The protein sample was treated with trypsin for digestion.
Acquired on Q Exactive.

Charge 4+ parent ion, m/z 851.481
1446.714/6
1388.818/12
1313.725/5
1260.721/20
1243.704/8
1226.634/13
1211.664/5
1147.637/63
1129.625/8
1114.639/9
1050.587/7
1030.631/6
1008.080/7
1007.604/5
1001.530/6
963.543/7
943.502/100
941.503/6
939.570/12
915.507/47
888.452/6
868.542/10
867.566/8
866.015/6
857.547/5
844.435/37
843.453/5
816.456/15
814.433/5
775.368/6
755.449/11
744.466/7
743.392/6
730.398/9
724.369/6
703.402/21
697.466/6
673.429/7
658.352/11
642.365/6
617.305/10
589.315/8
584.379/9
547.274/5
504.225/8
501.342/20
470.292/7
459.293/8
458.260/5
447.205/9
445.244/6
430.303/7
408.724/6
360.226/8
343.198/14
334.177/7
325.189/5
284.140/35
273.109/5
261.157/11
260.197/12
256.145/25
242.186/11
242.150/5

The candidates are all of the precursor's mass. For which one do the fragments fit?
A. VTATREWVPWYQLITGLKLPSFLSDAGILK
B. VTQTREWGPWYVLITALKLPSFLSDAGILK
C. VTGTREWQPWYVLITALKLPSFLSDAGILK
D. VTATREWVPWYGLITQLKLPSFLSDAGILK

The answer is D, VTATREWVPWYGLITQLKLPSFLSDAGILK.

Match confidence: 0.99
Annotation:
- y2, 260.197
- y4, 430.303
- y5, 501.342
- y7, 703.402
- y9, 963.543
- y10, 1050.587
- y11, 1147.637
- y12, 1260.721
- y13, 1388.818
- y16^2+, 866.015
- y19^2+, 1007.604
- b6, 658.352
- b7, 844.435
- b8, 943.502
- b10, 1226.634
- b12, 1446.714
- y2-H2O, 242.186
- y7-H2O^2+, 343.198
- y11-H2O, 1129.625
- y12-NH3, 1243.704
- b21-H2O^2+, 1211.664
- a8, 915.507
- QL internal, 242.150
- PW-CO internal, 256.145
- PW internal, 284.140
- YGL internal, 334.177
- LPSF internal, 445.244
- PWY internal, 447.205
- PWYG internal, 504.225
- PWYGL internal, 617.305
- PWYGLI internal, 730.398